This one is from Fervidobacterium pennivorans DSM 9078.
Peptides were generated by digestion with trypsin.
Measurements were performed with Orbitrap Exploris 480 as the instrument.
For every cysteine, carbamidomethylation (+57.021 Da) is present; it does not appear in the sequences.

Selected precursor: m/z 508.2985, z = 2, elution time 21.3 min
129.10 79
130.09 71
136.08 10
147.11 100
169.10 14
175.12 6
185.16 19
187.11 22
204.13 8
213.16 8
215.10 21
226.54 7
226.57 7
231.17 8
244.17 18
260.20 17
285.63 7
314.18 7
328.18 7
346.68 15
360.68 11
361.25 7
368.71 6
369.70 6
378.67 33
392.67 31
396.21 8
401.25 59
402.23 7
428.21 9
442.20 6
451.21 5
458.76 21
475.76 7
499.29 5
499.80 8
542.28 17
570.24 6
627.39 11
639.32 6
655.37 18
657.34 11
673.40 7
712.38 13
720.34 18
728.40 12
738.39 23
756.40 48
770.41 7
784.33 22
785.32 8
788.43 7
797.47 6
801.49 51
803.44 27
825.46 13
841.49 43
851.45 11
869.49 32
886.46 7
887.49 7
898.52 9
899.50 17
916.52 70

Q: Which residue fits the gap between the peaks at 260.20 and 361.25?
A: Delta = 101.05; match: threonine (T) (residue mass 101.05).

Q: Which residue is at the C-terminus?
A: Lysine (K)

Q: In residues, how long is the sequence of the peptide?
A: Length: 9 residues.

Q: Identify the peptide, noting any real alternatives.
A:
#1 VDGNRITIK, 0.99

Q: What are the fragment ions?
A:
* 129.10 = y(1)-18
* 130.09 = y(1)-17
* 147.11 = y(1)
* 187.11 = a(2)
* 215.10 = b(2)
* 260.20 = y(2)
* 328.18 = internal GNR
* 361.25 = y(3)
* 369.70 = b(7)-18^2
* 401.25 = y(7)^2
* 458.76 = y(8)^2
* 499.29 = precursor-18^2
* 728.40 = a(7)
* 738.39 = b(7)-18
* 756.40 = b(7)
* 801.49 = y(7)
* 841.49 = a(8)
* 869.49 = b(8)
* 898.52 = y(8)-18
* 899.50 = y(8)-17
* 916.52 = y(8)

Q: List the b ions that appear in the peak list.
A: b2, b7 and b8.

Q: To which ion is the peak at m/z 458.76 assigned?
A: m/z 458.76 corresponds to y(8)^2, i.e. the last 8 residues (DGNRITIK), charge 2+.

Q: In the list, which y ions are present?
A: y1, y2, y3, y7 and y8.

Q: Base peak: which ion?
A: The ion at m/z 147.11 is y(1), corresponding to the last residue (K), charge 1+.